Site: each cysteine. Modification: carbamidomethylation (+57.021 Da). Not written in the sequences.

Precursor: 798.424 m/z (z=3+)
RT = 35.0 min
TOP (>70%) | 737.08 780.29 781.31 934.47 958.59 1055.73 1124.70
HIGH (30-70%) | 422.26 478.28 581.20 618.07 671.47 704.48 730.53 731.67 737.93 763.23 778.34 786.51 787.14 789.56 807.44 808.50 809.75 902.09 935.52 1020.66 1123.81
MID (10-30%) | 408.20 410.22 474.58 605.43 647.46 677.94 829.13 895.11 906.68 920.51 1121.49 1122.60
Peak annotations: 605.43 (y5) | 807.44 (y7 +SD) | 920.51 (y8 +L) | 1121.49 (y10 +SN) | 618.07 (y11^2 +L) | 730.53 (y14^2 +PGA) | 787.14 (y15^2 +L) | 902.09 (y17^2 +DD) | 958.59 (y18^2 +L) | 478.28 (b5) | 934.47 (b9) | 895.11 (b18^2) | 1055.73 (y20^2 or b21^2) | 935.52 (b9 M+1)
Best match: LAVGHLDDLPGALSNLSDLHAHK
Probability correct: 99%
Molecular formula: C105H169N31O33 | Bonds covered: 9 of 22 | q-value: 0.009 | Specificity: one end was not made by the enzyme

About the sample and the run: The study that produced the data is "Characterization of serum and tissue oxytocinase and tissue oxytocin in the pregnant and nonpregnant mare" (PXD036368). The sample was sourced from Equus caballus. The protease used was trypsin. The spectra were recorded on Orbitrap Fusion. Low-resolution MS/MS; allow 0.5 m/z on fragment masses.